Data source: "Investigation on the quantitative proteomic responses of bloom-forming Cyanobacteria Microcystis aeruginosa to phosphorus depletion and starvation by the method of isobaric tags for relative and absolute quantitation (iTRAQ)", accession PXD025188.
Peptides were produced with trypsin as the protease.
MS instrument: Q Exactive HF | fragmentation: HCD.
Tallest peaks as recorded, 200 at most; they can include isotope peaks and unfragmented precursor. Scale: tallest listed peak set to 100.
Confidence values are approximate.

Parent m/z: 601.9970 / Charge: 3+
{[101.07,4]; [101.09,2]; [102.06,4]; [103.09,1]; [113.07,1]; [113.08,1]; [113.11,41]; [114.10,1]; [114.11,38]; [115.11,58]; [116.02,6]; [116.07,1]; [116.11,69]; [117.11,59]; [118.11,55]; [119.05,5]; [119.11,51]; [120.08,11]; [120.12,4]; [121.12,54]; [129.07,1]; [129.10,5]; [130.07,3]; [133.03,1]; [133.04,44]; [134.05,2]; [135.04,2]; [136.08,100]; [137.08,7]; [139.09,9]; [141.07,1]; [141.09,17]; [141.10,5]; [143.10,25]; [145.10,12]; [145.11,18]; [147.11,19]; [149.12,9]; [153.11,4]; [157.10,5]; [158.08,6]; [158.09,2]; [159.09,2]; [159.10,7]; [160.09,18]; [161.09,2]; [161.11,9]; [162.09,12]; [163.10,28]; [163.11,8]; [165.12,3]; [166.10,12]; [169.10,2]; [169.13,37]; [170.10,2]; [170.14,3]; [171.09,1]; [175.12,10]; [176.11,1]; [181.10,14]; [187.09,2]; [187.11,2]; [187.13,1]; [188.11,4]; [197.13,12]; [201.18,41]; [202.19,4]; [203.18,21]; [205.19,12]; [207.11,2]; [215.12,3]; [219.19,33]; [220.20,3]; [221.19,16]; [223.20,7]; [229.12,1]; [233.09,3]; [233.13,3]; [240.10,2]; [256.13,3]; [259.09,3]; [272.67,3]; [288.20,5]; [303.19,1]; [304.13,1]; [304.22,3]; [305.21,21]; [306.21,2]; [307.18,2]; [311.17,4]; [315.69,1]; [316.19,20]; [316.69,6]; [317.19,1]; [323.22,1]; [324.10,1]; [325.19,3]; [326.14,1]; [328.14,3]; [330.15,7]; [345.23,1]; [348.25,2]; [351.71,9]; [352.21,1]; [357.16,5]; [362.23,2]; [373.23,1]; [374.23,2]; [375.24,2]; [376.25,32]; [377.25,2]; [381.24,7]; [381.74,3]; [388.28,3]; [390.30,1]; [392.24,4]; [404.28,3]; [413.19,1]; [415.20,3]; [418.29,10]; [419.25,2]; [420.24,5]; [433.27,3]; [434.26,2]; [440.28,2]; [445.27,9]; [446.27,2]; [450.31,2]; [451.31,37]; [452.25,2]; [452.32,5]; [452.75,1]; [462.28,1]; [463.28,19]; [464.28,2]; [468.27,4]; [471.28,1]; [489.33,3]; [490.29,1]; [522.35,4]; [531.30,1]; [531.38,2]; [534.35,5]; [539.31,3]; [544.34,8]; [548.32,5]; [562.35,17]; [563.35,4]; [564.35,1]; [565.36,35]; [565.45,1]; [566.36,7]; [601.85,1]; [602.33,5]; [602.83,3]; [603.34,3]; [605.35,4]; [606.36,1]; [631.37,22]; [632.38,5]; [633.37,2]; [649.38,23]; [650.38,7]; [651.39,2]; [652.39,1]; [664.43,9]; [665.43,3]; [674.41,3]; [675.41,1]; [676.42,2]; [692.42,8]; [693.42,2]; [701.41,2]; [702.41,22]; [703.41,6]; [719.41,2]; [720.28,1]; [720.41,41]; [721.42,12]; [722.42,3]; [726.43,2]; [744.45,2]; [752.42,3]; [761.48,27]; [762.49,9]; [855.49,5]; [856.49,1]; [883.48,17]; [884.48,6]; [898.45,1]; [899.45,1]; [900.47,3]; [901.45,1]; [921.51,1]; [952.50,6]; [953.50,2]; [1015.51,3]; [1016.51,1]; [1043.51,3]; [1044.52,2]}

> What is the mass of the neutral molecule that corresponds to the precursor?
In daltons, 1802.969, from (m/z − 1.00728) × 3.

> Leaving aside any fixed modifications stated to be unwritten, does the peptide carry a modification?
Yes. To be listed: an iTRAQ 8-plex tag on the N-terminus, carbamidomethylation on C7 and an iTRAQ 8-plex tag on K11.

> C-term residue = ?
It is lysine (K).

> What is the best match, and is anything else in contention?
[iTRAQ8plex]-ASVSAYC[Carbamidomethyl]PVNK[iTRAQ8plex]
Conf.: 0.99

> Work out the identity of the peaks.
113.11 → tag reporter
114.10 → tag reporter
114.11 → tag reporter
115.11 → tag reporter
116.11 → tag reporter
117.11 → tag reporter
118.11 → tag reporter
119.11 → tag reporter
120.12 → tag reporter
121.12 → tag reporter
133.04 → imm C(cam)
134.05 → imm C(cam) isotope
136.08 → imm Y
137.08 → imm Y isotope
305.21 → whole tag
306.21 → whole tag isotope
348.25 → a1
357.16 → int C[Carbamidomethyl]PV
376.25 → b1
377.25 → b1 isotope
381.24 → y4^2
381.74 → y4^2 isotope
445.27 → b2-H2O
446.27 → b2-H2O isotope
451.31 → y1
452.32 → y1 isotope
463.28 → b2
464.28 → b2 isotope
534.35 → a3
544.34 → b3-H2O
562.35 → b3
563.35 → b3 isotope
564.35 → b3 2nd isotope
565.36 → y2
566.36 → y2 isotope
631.37 → b4-H2O
632.38 → b4-H2O isotope
649.38 → b4
650.38 → b4 isotope
651.39 → b4 2nd isotope
652.39 → b4 3rd isotope
664.43 → y3
665.43 → y3 isotope
692.42 → a5
693.42 → a5 isotope
702.41 → b5-H2O
703.41 → b5-H2O isotope
720.41 → b5
721.42 → b5 isotope
722.42 → b5 2nd isotope
744.45 → y4-NH3
761.48 → y4
762.49 → y4 isotope
855.49 → a6
856.49 → a6 isotope
883.48 → b6
884.48 → b6 isotope
921.51 → y5
1015.51 → a7
1016.51 → a7 isotope
1043.51 → b7
1044.52 → b7 isotope

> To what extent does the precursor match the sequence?
That is an error of -6.6 ppm, since the calculated m/z is 602.0010.

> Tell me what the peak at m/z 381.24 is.
m/z 381.24 corresponds to y4^2, i.e. the last 4 residues (PVNK), charge 2+.

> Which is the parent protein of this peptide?
Glucose 6-phosphate dehydrogenase assembly protein (opcA, B0JT84), residues 162 to 172.